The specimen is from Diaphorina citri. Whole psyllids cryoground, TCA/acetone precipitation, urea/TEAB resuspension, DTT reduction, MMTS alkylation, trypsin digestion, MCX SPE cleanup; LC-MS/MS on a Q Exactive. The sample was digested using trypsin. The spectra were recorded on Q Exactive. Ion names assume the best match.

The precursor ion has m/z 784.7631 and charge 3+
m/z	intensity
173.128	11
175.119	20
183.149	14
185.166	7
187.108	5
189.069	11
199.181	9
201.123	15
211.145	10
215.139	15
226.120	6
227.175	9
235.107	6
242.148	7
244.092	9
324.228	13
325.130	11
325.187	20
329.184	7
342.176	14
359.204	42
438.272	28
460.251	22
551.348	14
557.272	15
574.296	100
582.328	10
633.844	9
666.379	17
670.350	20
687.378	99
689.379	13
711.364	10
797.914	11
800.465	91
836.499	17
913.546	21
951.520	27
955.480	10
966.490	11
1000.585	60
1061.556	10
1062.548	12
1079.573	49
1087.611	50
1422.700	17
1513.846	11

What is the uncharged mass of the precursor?
With 1.00728 as the proton mass, (m/z − 1.00728) × 3 = 2351.267 Da.

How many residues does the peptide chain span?
21 residues.

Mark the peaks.
175.119 is y1, 359.204 is y3, 460.251 is y4, 574.296 is y5, 687.378 is y6, 800.465 is y7, 913.546 is y8, 1000.585 is y9, 1087.611 is y10, 211.145 is b2, 324.228 is b3, 438.272 is b4, 666.379 is b6, 951.520 is b9, 1079.573 is b10, 342.176 is y3-NH3, 557.272 is y5-NH3, 670.350 is y6-NH3, 1061.556 is b10-H2O, 1062.548 is b10-NH3, 1422.700 is b13-NH3, 183.149 is a2, 173.128 is int SL-CO, 199.181 is int LL-CO, 201.123 is int SL, 227.175 is int LL, 244.092 is int DQ, 325.187 is int PLN, 329.184 is int LNT

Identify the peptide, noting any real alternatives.
1. LPLNIDGLDQWSSLLLNTPSR (prob. 90%)